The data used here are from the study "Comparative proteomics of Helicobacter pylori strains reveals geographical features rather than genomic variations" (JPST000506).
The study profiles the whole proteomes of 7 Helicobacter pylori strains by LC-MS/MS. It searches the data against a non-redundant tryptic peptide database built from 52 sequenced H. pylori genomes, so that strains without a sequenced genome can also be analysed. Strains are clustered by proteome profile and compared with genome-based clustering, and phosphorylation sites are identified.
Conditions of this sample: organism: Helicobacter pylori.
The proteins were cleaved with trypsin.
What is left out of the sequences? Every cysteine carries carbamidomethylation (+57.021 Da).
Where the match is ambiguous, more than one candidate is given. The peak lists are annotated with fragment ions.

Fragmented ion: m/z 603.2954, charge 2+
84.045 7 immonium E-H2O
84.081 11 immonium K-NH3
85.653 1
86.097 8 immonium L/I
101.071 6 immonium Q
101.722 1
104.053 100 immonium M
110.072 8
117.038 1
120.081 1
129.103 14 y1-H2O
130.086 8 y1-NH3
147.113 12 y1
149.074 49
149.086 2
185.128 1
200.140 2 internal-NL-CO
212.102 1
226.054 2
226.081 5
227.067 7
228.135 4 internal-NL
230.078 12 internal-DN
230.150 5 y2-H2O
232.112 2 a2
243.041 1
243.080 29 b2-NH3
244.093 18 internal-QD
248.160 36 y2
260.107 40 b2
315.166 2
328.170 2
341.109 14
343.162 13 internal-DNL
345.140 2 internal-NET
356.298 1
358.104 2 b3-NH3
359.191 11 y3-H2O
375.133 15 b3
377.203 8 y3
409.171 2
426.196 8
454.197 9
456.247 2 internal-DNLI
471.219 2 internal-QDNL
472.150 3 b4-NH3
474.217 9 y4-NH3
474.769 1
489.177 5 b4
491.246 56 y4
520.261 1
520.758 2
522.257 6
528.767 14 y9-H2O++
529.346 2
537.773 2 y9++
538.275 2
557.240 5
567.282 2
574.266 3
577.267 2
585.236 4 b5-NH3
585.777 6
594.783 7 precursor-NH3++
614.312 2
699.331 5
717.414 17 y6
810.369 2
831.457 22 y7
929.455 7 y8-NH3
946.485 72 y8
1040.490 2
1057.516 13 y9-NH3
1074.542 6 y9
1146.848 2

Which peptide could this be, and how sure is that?
* MQDNLINETK (prob. 99%)

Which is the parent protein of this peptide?
DNA gyrase subunit A (gyrA, A0A7K1P1S5, Helicobacter pylori), residues 1 to 10.

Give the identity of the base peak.
m/z 104.053 corresponds to immonium M, i.e. the immonium ion of methionine.

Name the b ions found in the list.
b2, b3 and b4.

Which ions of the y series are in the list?
y1, y2, y3, y4, y6, y7, y8 and y9.